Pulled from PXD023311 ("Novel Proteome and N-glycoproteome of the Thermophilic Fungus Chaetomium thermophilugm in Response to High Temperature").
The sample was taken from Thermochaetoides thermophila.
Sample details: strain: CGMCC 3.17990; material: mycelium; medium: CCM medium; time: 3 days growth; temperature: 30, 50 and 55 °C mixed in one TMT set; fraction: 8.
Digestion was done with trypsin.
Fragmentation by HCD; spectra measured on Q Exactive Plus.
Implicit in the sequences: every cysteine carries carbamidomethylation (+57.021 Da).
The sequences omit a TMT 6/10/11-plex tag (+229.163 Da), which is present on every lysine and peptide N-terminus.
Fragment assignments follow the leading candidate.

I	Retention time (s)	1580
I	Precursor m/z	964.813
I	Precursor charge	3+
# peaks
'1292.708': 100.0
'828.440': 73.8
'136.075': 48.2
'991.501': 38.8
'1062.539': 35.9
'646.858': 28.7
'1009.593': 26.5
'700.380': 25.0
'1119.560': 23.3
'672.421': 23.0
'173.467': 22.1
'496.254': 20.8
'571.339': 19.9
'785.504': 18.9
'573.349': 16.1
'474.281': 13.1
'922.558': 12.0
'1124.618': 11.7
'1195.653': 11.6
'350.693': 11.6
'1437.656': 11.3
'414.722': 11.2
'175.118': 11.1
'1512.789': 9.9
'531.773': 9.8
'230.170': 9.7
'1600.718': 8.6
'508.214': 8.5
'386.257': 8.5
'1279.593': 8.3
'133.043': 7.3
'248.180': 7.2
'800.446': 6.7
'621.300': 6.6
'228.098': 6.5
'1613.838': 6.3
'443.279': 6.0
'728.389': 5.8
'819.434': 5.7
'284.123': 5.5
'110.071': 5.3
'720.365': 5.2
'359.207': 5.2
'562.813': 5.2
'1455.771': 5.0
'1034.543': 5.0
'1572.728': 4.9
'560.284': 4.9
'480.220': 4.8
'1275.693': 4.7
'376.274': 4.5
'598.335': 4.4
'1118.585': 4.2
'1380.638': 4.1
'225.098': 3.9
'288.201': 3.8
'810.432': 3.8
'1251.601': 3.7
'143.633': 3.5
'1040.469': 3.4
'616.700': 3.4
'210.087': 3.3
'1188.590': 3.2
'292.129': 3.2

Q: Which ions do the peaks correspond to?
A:
m/z 175.118: y1
m/z 288.201: y2
m/z 474.281: y3
m/z 573.349: y4
m/z 672.421: y5
m/z 785.504: y6
m/z 922.558: y7
m/z 1009.593: y8
m/z 1124.618: y9
m/z 562.813: y9++
m/z 1195.653: y10
m/z 598.335: y10++
m/z 1292.708: y11
m/z 646.858: y11++
m/z 1455.771: y12
m/z 728.389: y12++
m/z 1512.789: y13
m/z 1613.838: y14
m/z 386.257: b2
m/z 443.279: b3
m/z 571.339: b4
m/z 700.380: b5
m/z 828.440: b6
m/z 991.501: b7
m/z 1062.539: b8
m/z 1119.560: b9
m/z 1279.593: b10
m/z 1380.638: b11
m/z 1437.656: b12
m/z 1600.718: b13
m/z 1275.693: y11-NH3
m/z 810.432: b6-H2O
m/z 800.446: a6
m/z 1034.543: a8
m/z 1251.601: a10
m/z 1572.728: a13
m/z 225.098: internal SH
m/z 284.123: internal PAD
m/z 292.129: internal QY
m/z 508.214: internal PADSH
m/z 621.300: internal PADSHI
m/z 110.071: immonium H
m/z 133.043: immonium C(cam)
m/z 136.075: immonium Y
m/z 230.170: whole tag

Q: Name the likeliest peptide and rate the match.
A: GVGQEQYAGCTGYPADSHIVVWLR (99%)

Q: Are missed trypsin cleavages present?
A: None present.